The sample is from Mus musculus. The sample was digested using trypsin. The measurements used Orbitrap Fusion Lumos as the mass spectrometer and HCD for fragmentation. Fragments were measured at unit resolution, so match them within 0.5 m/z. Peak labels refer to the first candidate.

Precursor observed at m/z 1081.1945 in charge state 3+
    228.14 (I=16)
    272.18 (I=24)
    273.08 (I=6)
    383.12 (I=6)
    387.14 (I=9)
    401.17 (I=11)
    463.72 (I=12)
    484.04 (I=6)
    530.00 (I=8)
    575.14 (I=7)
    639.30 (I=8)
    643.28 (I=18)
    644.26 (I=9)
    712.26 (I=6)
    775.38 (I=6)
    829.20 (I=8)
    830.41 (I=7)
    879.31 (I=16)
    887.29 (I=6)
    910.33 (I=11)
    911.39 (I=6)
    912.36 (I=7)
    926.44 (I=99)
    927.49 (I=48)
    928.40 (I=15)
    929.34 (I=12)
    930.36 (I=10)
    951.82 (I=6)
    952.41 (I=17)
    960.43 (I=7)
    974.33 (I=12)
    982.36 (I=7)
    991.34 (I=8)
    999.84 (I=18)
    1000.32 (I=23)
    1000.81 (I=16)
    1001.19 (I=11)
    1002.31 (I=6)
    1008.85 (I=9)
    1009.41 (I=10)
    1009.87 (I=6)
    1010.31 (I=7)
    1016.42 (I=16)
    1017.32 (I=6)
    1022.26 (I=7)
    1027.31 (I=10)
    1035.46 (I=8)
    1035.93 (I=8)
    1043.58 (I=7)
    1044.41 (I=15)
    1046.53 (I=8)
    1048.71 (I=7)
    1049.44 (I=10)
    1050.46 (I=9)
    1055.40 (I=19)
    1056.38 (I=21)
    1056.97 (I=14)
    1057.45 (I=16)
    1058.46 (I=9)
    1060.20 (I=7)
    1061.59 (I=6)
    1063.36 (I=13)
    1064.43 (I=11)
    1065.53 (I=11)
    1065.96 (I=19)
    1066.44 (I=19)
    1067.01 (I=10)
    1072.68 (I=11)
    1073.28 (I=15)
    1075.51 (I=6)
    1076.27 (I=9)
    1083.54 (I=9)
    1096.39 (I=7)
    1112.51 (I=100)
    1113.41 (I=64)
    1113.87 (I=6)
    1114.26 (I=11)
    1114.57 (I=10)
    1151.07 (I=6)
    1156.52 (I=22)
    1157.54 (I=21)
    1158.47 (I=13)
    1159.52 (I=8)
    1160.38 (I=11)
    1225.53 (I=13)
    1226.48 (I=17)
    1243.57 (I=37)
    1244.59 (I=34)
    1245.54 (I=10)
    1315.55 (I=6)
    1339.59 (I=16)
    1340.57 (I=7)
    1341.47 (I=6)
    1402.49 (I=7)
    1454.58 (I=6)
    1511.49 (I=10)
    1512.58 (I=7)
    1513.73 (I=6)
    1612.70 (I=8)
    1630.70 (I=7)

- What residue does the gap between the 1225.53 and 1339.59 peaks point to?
  The distance between the peaks is 114.06, which fits the residue mass of asparagine (N), 114.04.

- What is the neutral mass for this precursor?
  3240.562 Da; that is (m/z − 1.00728) times 3.

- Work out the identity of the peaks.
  {"272.18": "y(2) +PR", "401.17": "y(3) +E", "643.28": "y(5) +LE", "926.44": "y(8) +PSV", "463.72": "y(8)++", "1055.40": "y(9) +E", "1112.51": "y(10) +G", "1225.53": "y(11) +I", "1339.59": "y(12) +N", "1454.58": "y(13) +D", "1612.70": "y(15) +TG", "999.84": "y(18)++ +PC[Carbamidomethyl]E", "1043.58": "y(19)++ +S", "228.14": "b(2) +VK", "639.30": "b(7)", "910.33": "b(10) +AAE", "1156.52": "b(12) +FV", "1243.57": "b(13) +S", "952.41": "b(19)++", "1009.41": "b(20)++ +N", "1065.96": "b(21)++ +I", "383.12": "y(3)-H2O", "1226.48": "b(13)-NH3", "1056.97": "b(21)-NH3++ or b(21)-H2O++", "644.26": "y(5) iso1", "911.39": "b(10) iso1", "927.49": "y(8) iso1", "1113.41": "y(10) iso1", "1244.59": "b(13) iso1"}

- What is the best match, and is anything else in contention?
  {"VKPGTVGAAEFVSPC[Carbamidomethyl]ETGDNIGEPSVLEEPR": "very strong, 98%"}

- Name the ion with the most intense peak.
  Assignment for m/z 1112.51: y(10), i.e. the last 10 residues (GEPSVLEEPR), charge 1+.